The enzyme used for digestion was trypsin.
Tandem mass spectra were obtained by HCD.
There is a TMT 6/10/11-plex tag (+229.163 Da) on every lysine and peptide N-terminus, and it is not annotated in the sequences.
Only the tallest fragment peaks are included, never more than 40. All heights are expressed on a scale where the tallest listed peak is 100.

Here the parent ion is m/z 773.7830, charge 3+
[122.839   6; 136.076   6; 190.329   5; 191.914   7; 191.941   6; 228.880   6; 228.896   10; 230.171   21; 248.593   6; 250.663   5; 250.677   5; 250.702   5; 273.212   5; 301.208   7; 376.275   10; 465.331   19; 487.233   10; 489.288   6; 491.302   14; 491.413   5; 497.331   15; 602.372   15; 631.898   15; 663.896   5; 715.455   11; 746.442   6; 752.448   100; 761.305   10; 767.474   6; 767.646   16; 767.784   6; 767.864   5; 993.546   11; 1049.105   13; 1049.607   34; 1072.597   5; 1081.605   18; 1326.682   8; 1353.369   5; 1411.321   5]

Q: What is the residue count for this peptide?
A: Residues: 14.

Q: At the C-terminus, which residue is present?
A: Lysine (K).

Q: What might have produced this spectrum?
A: ASTILYDAFDM[+15.9949]IKK (99%)

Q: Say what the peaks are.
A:
m/z 136.076: Imm-Y
m/z 230.171: tag ion
m/z 273.212: a1
m/z 301.208: b1
m/z 376.275: y1
m/z 465.331: y4-CH4SO²⁺
m/z 489.288: b3
m/z 497.331: y4²⁺
m/z 602.372: b4
m/z 631.898: y7-CH4SO²⁺
m/z 663.896: y7²⁺
m/z 715.455: b5
m/z 752.448: prec-CH4SO³⁺
m/z 767.784: prec-H2O³⁺
m/z 993.546: b7
m/z 1326.682: b10

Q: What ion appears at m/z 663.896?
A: m/z 663.896, ion y7²⁺, the last 7 residues (AFDMIKK), charge 2+.

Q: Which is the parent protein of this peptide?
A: Small ribosomal subunit protein uS7 (rpsG, A0A0E3CQ75), residues 39 to 52.

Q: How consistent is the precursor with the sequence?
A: From the calculated m/z, 773.7794, an error of +4.6 ppm follows.

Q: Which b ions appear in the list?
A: b1, b3, b4, b5, b7 and b10.